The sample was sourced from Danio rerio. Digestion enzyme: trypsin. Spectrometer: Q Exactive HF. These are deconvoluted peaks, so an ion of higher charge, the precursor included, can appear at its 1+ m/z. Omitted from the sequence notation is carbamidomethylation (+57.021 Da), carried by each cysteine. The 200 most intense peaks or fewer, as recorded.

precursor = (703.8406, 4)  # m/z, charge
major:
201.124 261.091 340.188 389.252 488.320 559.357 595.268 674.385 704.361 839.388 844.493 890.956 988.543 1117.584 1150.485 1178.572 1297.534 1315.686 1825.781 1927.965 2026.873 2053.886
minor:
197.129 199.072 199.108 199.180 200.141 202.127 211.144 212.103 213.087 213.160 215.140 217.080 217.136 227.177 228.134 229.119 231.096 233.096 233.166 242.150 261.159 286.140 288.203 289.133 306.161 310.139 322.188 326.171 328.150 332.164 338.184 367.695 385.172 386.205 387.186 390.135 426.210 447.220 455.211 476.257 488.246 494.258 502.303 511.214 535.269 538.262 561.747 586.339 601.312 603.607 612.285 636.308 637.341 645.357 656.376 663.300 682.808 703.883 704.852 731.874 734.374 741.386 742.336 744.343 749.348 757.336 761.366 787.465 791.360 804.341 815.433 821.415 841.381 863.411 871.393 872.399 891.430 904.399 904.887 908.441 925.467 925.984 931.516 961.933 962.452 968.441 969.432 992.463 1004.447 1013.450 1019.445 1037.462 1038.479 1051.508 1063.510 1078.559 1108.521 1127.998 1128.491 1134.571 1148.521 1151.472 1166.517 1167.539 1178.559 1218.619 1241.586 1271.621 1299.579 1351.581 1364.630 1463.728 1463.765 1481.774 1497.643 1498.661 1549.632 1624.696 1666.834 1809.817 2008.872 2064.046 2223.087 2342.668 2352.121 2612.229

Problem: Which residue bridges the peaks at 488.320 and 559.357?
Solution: The gap comes to 71.037. The residue that fits is alanine (A), residue mass 71.037.

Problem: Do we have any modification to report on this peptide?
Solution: No, nothing to report.

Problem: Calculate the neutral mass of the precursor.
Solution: 2811.333 Da, i.e. (m/z − 1.00728) × 4.

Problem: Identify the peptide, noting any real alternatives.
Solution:
1. SIMEECGGVHIHFPTEGSGIDAVTIR (99%)

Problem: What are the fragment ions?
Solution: 674.385 -> y_6, 559.357 -> y_5, 1315.686 -> y_13, 201.124 -> b_2, 389.252 -> y_3, 488.320 -> y_4, 839.388 -> b_15-H2O(2+), 844.493 -> y_8, 988.543 -> y_10, 261.091 -> internal ME, 1117.584 -> y_11, 2352.121 -> y_22, 2612.229 -> y_24, 931.516 -> y_9, 2223.087 -> y_21, 787.465 -> y_7, 1013.450 -> b_19(2+), 233.096 -> internal ME-CO, 1004.447 -> b_19-H2O(2+), 229.119 -> internal ID, 1218.619 -> y_12, 202.127 -> b_2 M+1, 286.140 -> internal GID, 288.203 -> y_2, 215.140 -> internal TI, 328.150 -> internal PTE, 1497.643 -> b_13, 925.467 -> y_17(2+), 199.108 -> internal PT, 731.874 -> y_14(2+), 749.348 -> b_13(2+), 197.129 -> internal TI-H2O, 310.139 -> internal PTE-H2O, 385.172 -> internal PTEG, 390.135 -> internal MEE, 332.164 -> b_3, 601.312 -> y_12-NH3(2+), 231.096 -> internal TE, 656.376 -> y_6-H2O, 387.186 -> internal DAVT, 213.087 -> internal TE-H2O

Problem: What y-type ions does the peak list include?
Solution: y2, y3, y4, y5, y6, y7, y8, y9, y10, y11, y12, y13, y14, y17, y21, y22 and y24.